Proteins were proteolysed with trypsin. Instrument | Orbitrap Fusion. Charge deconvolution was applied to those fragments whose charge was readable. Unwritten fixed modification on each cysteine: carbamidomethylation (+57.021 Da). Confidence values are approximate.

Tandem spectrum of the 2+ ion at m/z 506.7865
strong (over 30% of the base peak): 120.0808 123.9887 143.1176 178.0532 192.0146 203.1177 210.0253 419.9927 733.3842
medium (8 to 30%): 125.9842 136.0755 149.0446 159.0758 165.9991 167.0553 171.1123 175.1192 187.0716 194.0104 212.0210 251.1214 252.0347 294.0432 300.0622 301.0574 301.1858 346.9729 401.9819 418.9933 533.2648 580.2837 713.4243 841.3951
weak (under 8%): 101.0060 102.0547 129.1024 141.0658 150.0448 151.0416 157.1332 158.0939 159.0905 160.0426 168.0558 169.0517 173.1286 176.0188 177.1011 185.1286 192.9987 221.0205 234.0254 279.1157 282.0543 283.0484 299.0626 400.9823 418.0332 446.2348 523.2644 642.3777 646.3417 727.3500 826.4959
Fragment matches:
- y3, 301.1858
- y6, 642.3777
- y7, 713.4243
- y8, 826.4959
- b2, 187.0716
- y1-H2O, 129.1024
- a2, 159.0758
- imm E, 102.0547
Ranking:
1) GELAEVLGPK, 90%
Molecular formula: C45H77N11O15 | Explained intensity: 8% | Bond coverage: 4 of 9 | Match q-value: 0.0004 | Order taken from the database: G1-E2, E5-L7, G8-K10